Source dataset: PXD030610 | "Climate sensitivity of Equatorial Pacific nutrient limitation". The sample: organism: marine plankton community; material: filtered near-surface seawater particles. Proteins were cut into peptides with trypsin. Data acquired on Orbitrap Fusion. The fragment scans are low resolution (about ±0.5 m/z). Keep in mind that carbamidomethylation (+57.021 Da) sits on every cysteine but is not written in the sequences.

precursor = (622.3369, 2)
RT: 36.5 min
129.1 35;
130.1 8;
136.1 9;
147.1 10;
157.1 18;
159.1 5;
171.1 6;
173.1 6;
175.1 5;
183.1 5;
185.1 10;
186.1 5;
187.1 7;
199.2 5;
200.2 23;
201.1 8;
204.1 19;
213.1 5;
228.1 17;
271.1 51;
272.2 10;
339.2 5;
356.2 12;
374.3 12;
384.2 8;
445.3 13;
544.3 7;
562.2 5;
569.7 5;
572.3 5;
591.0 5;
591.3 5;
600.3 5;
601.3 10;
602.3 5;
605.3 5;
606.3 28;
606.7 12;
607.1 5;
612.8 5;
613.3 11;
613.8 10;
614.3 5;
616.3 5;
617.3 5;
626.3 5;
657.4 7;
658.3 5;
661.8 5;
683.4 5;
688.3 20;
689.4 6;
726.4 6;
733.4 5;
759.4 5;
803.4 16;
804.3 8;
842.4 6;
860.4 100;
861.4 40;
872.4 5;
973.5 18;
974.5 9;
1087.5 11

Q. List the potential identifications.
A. GVNLGDSGVAGIGK (99%)

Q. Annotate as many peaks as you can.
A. {"129.1": "a_2", "147.1": "y_1", "157.1": "b_2", "187.1": "y_2-NH3", "204.1": "y_2", "271.1": "b_3", "356.2": "a_4 or y_4-H2O", "374.3": "y_4", "384.2": "b_4", "445.3": "y_5", "544.3": "y_6", "601.3": "y_7", "613.3": "precursor-H2O++", "626.3": "b_7-NH3", "688.3": "y_8", "689.4": "y_8 M+1", "803.4": "y_9", "804.3": "y_9 M+1", "860.4": "y_10", "861.4": "y_10 M+1", "973.5": "y_11", "974.5": "y_11 M+1", "1087.5": "y_12"}

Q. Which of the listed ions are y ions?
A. y1, y2, y4, y5, y6, y7, y8, y9, y10, y11 and y12.